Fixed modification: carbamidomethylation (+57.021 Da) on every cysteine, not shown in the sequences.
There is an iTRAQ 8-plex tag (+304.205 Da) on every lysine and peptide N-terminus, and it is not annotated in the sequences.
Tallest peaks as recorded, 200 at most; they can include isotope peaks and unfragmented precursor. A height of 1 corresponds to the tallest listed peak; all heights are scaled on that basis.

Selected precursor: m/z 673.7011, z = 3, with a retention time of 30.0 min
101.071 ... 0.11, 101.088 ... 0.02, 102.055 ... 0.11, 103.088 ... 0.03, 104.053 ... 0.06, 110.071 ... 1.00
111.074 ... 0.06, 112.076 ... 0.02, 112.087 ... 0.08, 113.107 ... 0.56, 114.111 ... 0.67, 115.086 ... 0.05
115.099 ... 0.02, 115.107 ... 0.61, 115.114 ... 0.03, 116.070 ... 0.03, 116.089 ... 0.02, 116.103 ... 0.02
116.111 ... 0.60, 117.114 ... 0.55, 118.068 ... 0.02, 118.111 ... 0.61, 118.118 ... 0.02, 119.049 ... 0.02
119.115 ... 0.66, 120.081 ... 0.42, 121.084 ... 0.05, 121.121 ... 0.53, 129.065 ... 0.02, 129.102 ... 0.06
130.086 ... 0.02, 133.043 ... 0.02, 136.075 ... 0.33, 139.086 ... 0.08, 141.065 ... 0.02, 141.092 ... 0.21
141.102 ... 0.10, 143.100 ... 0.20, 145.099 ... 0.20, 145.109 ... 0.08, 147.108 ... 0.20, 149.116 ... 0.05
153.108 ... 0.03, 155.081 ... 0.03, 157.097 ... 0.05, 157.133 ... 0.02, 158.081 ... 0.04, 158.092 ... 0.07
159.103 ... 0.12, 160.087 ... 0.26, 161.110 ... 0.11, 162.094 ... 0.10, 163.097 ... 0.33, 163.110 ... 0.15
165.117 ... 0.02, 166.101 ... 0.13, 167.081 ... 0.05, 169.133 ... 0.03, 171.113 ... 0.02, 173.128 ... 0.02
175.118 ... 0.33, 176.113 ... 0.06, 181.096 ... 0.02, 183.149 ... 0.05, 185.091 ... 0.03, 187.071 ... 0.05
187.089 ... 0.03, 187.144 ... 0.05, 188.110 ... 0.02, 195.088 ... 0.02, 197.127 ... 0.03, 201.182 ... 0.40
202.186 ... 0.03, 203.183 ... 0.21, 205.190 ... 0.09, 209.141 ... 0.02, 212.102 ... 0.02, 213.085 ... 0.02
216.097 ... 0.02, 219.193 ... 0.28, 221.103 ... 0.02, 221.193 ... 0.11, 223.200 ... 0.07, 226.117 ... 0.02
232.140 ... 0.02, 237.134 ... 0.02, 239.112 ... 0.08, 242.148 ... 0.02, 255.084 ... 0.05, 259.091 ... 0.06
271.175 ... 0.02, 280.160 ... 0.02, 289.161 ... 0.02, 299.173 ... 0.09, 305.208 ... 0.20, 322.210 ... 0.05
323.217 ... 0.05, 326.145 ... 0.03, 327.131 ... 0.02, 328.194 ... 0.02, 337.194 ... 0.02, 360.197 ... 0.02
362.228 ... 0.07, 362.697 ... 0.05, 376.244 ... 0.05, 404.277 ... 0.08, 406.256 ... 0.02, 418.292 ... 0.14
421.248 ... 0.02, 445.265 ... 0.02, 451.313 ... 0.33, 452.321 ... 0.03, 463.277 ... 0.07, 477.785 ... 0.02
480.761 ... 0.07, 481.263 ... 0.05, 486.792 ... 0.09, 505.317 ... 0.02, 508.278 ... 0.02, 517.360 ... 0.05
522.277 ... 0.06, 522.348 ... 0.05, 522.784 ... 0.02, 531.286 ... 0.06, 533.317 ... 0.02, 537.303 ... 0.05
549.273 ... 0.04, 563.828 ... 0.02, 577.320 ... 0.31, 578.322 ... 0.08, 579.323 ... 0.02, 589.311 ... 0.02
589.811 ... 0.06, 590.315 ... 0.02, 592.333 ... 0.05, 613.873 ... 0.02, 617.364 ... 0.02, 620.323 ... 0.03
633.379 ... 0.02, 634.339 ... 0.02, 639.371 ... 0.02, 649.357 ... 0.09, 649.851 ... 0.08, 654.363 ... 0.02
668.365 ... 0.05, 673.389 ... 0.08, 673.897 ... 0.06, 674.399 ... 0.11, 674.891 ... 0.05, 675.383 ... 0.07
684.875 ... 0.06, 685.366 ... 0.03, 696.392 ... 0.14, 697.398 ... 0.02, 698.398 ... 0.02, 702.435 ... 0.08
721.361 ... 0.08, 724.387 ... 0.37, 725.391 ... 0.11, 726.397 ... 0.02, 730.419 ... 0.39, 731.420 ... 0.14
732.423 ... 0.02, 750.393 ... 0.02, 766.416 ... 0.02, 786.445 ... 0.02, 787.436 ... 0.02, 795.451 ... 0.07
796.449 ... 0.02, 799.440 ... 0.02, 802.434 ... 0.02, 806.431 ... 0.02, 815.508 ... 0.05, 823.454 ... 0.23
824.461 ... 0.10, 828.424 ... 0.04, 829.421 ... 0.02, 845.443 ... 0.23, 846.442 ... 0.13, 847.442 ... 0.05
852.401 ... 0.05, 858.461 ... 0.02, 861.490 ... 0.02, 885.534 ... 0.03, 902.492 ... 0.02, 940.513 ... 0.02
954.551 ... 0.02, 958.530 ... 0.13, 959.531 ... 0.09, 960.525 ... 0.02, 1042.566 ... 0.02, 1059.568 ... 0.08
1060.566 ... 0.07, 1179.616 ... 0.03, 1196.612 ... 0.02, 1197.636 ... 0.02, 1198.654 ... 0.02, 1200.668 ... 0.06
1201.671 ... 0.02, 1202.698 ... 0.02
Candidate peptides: {"GTNFVHTLN[+0.9840]GSGLAIGR": "99%"}
PTMs: deamidation on N9
Theoretical neutral mass: 2018.0852 Da
Precursor error: -1.8 ppm
Share of listed intensity explained: 53%
Bond coverage: 11 of 16
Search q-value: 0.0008
Protein match: Serine--tRNA ligase (serS, B0JTT9)
Residues: 379-395
Protein's organism: Microcystis aeruginosa
Residues whose order the peaks leave open: G10-I15
Explained peaks:
imm(H): 110.071
imm(H) M+1: 111.074
imm(R-NH3): 112.087
tag reporter: 113.107
tag reporter: 114.111
tag reporter: 115.107
tag reporter: 115.114
tag reporter: 116.103
tag reporter: 116.111
tag reporter: 117.114
tag reporter: 118.111
tag reporter: 118.118
tag reporter: 119.115
tag reporter: 121.121
y1-NH3: 158.092
y1: 175.118
y2: 232.140
internal-GLA: 242.148
cleaved tag: 305.208
y3-NH3: 328.194
b1: 362.228
b2-H2O: 445.265
b2: 463.277
b6(2+): 480.761
b6(2+) M+1: 481.263
b7-H2O(2+): 522.277
b7(2+): 531.286
b3: 577.320
b3 M+1: 578.322
b3 M+2: 579.323
y12-H2O(2+): 589.811
y12-H2O(2+) M+1: 590.315
a4: 696.392
a4 M+1: 697.398
a4 M+2: 698.398
b4: 724.387
b4 M+1: 725.391
b4 M+2: 726.397
y8: 730.419
y8 M+1: 731.420
y8 M+2: 732.423
b5-NH3: 806.431
b5: 823.454
b5 M+1: 824.461
y9-NH3: 828.424
y9-NH3 M+1: 829.421
y9: 845.443
y9 M+1: 846.442
y9 M+2: 847.442
y10-H2O: 940.513
y10: 958.530
y10 M+1: 959.531
y11-NH3: 1042.566
y11: 1059.568
y11 M+1: 1060.566
y12-NH3: 1179.616
y12: 1196.612

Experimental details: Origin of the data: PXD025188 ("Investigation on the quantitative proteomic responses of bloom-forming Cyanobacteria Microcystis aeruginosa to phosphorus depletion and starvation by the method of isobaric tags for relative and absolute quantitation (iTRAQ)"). Organism(s): Microcystis aeruginosa. Recorded for this sample: strain: FACHB-905; material: cells; medium: BG-11 with varied phosphorus; time: 7 days; mixed conditions: phosphorus 5.4 mg/L (2 replicates), 0.054 mg/L (3 replicates), 0 mg/L (3 replicates); fraction: SCX fraction 10. Protease: trypsin. Mass spectrometer Q Exactive HF, fragmentation HCD.